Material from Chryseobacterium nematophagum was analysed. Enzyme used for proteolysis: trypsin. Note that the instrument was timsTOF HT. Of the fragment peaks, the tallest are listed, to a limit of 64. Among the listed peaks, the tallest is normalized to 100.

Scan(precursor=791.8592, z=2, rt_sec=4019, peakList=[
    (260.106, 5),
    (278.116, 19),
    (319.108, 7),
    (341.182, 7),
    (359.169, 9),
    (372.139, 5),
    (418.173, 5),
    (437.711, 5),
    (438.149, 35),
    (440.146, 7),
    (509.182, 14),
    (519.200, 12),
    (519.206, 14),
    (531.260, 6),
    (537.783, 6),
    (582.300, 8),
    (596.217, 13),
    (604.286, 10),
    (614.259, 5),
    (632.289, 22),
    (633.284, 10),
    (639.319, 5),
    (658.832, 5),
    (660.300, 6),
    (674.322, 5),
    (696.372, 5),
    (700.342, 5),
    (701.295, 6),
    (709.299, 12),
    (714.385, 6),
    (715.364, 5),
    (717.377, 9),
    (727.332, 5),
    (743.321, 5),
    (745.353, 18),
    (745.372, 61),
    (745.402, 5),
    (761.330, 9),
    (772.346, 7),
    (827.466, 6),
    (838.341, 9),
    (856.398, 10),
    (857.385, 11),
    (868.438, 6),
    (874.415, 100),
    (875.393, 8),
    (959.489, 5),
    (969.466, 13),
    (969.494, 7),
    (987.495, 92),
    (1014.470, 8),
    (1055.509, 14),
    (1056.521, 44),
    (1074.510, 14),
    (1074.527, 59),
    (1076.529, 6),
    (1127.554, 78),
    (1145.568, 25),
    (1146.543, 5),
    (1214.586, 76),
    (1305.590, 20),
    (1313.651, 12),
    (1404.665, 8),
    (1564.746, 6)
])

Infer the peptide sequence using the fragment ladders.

The neutral mass is 1581.704 Da for the 2+ precursor at m/z 791.8592.

y ladder from the C-terminus, baseline water + proton = 19.018:
y2 278.116: +259.098 = a mass that would fit C(+57.02) + V, or M + Q
y3 438.149: +160.033 = C(+57.02)
y4 509.182: +71.033 = A
y5 596.217: +87.035 = S
y6 709.299: +113.082 = L/I
y7 838.341: +129.042 = E
Step from the last y ion to MH+: 744.37 = a gap of unknown composition

We read the b series from the N-terminus, starting from a proton (1.007):
b ion 372.139: +371.132 = a gap of unknown composition
b ion 519.200: +147.061 = F
b ion 632.289: +113.089 = L/I
b ion 745.372: +113.083 = L/I
b ion 874.415: +129.043 = E
b ion 987.495: +113.080 = L/I
b ion 1074.527: +87.032 = S
b ion 1145.568: +71.041 = A
b ion 1305.590: +160.022 = C(+57.02)
b ion 1404.665: +99.075 = V
From: last b ion; to: whole peptide (MH+ - H2O); difference: 160.04 = C(+57.02)

These steps get as far as [371.132]FLLELSAC[Carbamidomethyl]VC[Carbamidomethyl], leaving the gaps open. Read L as L or I.

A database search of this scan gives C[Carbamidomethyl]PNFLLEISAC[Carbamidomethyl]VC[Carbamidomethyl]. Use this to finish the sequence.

371.132 Da is C[Carbamidomethyl]PN, whose residues add up to 371.126.
Peptide mass: 1581.699 Da (calculated).

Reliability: 98%
Assigned peaks:
m/z 260.11: y(2)-18
m/z 278.12: y(2)
m/z 319.11: internal SAC[Carbamidomethyl]
m/z 359.17: internal PNF
m/z 372.14: b(3)
m/z 418.17: internal SAC[Carbamidomethyl]V
m/z 438.15: y(3)
m/z 509.18: y(4)
m/z 519.20: b(4)
m/z 596.22: y(5)
m/z 604.29: a(5)
m/z 632.29: b(5)
m/z 709.30: y(6)
m/z 714.39: internal PNFLLE
m/z 717.38: a(6)
m/z 745.37: b(6)
m/z 838.34: y(7)
m/z 856.40: b(7)-18
m/z 857.39: b(7)-17
m/z 874.42: b(7)
m/z 969.49: b(8)-18
m/z 987.50: b(8)
m/z 1056.52: b(9)-18
m/z 1074.53: b(9)
m/z 1127.55: b(10)-18
m/z 1145.57: b(10)
m/z 1305.59: b(11)
m/z 1404.67: b(12)